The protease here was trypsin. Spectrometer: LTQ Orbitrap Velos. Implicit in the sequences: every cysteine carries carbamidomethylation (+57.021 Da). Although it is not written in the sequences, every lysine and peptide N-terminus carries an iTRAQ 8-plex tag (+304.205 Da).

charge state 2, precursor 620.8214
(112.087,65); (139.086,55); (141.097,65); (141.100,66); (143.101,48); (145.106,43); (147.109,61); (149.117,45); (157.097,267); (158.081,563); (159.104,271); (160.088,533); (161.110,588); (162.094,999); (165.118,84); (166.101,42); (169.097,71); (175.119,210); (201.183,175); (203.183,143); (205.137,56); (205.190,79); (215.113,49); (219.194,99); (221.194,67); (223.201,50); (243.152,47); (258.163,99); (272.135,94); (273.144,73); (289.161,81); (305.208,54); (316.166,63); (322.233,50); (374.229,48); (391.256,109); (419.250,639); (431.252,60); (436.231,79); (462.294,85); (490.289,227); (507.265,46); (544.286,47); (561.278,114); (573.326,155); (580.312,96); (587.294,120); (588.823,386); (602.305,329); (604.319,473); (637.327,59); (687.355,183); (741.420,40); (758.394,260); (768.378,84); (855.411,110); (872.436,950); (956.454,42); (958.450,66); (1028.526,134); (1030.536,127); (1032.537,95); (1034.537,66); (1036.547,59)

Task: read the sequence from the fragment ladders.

The neutral mass of the precursor (m/z 620.8214, 2+) is 1239.628 Da.

y ladder, read from the C-terminal end, beginning with water plus a proton (19.018):
y1 175.119: +156.101 = R
y ion 289.161: +114.042 = a gap consistent with N, or G + G
y ion 436.231: +147.070 = F
y ion 507.265: +71.034 = A
y ion 604.319: +97.054 = P
Delta mass, final y ion to intact peptide (MH+): 636.32 = residues left unassigned

b series, N-terminal residue first, counted from a proton (1.007):
b1 419.250: +418.243 = N with the terminal +304.21
b2 490.289: +71.039 = A
b3 637.327: +147.038 = M(+15.99)

Result: NAM[Oxidation]PAF(114.042 Da)R, incomplete where a mass is shown.

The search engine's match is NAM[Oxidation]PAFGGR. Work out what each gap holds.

The gap of 114.042 is GG, calculated 114.043.
Its calculated mass is 1239.634 Da, and the precursor gives 1239.628.

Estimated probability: 99%
Fragment matches: R-NH3 immonium at 112.087; y1 at 175.119; y2-NH3 at 215.113; y3-NH3 at 272.135; y3 at 289.161; int. PAF at 316.166; a1 at 391.256; b1 at 419.250; y4 at 436.231; a2 at 462.294; b2 at 490.289; y5 at 507.265; b3-CH4SO at 573.326; y6-NH3 at 587.294; p-CH4SO²⁺ at 588.823; y6 at 604.319; b3 at 637.327; y7-CH4SO at 687.355; b5-CH4SO at 741.420; y8-CH4SO at 758.394